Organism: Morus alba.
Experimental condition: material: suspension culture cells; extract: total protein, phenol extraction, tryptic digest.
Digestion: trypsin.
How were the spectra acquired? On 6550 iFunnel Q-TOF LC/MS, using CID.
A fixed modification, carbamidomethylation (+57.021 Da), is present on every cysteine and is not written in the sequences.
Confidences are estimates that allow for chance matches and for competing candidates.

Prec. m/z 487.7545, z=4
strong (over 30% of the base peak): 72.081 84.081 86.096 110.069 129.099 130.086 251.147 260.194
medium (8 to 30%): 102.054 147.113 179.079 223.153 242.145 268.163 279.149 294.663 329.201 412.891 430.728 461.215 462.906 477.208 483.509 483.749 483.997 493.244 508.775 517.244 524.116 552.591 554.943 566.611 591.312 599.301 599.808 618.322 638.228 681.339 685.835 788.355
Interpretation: HLSLHYDLEDHNTLLK (0.90)
Chemical formula: C87H134N24O27 | Calculated monoisotopic mass: 1946.9850 Da | Error: +2.0 ppm | Share of listed intensity explained: 51% | Backbone bonds with an ion: 6 of 15 | Source protein: Outer envelope pore protein 37 (L484_020346, W9RFB9) | Location: 97-112 | Neutral mass: 1946.989 Da
Ion assignments: 84.08 Imm-K-NH3, 86.10 Imm-L/I, 102.05 Imm-E, 110.07 Imm-H, 129.10 y_1-H2O, 130.09 y_1-NH3, 147.11 y_1, 223.15 a_2, 251.15 b_2, 260.19 y_2, 294.66 b_5++, 566.61 y_14+++, 599.30 y_10++, 599.81 y_10++ 13C, 788.36 b_13++